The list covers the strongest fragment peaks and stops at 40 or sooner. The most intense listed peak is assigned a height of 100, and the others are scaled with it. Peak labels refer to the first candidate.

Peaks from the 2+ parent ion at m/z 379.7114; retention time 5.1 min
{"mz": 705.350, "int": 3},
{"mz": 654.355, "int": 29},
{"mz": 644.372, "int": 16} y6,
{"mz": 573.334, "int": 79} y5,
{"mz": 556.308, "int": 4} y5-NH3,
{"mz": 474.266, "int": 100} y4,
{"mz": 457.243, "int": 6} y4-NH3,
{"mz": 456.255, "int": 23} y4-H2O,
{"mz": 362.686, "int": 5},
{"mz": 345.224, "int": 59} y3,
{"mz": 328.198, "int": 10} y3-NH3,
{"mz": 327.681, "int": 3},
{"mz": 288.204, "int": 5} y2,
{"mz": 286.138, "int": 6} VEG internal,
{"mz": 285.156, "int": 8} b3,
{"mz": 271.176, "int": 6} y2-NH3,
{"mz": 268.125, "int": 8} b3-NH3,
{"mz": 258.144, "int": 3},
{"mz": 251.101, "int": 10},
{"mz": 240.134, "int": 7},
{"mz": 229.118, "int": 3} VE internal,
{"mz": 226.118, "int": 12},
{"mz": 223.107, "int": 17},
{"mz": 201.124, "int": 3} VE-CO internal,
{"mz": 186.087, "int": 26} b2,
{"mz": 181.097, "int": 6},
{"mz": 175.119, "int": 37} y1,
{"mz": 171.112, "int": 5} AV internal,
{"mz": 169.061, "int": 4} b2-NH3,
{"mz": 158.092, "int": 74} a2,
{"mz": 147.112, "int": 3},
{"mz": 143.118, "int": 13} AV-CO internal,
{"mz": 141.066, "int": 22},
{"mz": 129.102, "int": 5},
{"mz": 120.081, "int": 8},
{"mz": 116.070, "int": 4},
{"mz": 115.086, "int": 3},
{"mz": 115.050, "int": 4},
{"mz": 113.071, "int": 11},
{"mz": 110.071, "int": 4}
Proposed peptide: NAVEGLR
Estimated probability: 99%
Modified residues: none
Chemical formula: C31H55N11O11
Calculated monoisotopic mass: 757.4083 Da
Precursor error: -0.0 ppm
Matched intensity: 76%
Bonds covered: 6 of 6
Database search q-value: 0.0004
Observed mass: 757.408 Da
Order taken from the database: none

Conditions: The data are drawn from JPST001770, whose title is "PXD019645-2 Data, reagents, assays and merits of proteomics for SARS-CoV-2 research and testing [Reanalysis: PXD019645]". For digestion, trypsin was used. Measurements were performed with Orbitrap Fusion Lumos as the instrument.